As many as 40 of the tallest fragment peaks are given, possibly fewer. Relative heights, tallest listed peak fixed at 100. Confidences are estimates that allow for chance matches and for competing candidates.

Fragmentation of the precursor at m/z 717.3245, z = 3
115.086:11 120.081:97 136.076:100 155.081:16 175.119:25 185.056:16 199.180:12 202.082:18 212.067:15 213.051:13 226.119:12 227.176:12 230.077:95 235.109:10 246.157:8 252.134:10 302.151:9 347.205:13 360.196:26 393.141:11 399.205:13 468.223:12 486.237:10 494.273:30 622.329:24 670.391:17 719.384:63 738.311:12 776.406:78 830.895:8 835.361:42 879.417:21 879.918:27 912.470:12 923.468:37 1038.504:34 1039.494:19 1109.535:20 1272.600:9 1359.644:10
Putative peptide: DNYPPGFSYADFGPQFTAR - very strong
PTMs: none; Chemical formula: C100H132N24O30; Monoisotopic mass: 2148.9541 Da; Mass error: -1.1 ppm; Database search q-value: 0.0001; Species: Homo sapiens; Order not shown by the fragments: D1-N2, P5-F7
Peaks accounted for: 175.119 y1 +R, 246.157 y2 +A, 347.205 y3 +T, 494.273 y4 +F, 622.329 y5 +Q, 719.384 y6 +P, 360.196 y6²⁺, 776.406 y7 +G, 923.468 y8 +F, 1038.504 y9 +D, 1109.535 y10 +A, 1272.600 y11 +Y, 1359.644 y12 +S, 830.895 y15²⁺ +PGF, 879.417 y16²⁺ +P, 230.077 b2 +DN, 393.141 b3 +Y, 212.067 b2-H2O, 213.051 b2-NH3, 202.082 a2, 155.081 int. PG, 226.119 int. PQ, 235.109 int. FS, 252.134 int. PPG, 302.151 int. PGF, 399.205 int. PPGF, 486.237 int. PPGFS, 120.081 imm(F), 136.076 imm(Y), 879.918 y16²⁺ 13C

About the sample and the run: The sample originates from Homo sapiens. Sample conditions: material: urine; method: Orbitrap Exploris 480, FAIMS 3 compensation voltages, 180 min gradient. Peptides were generated by digestion with trypsin. Fragmented using HCD.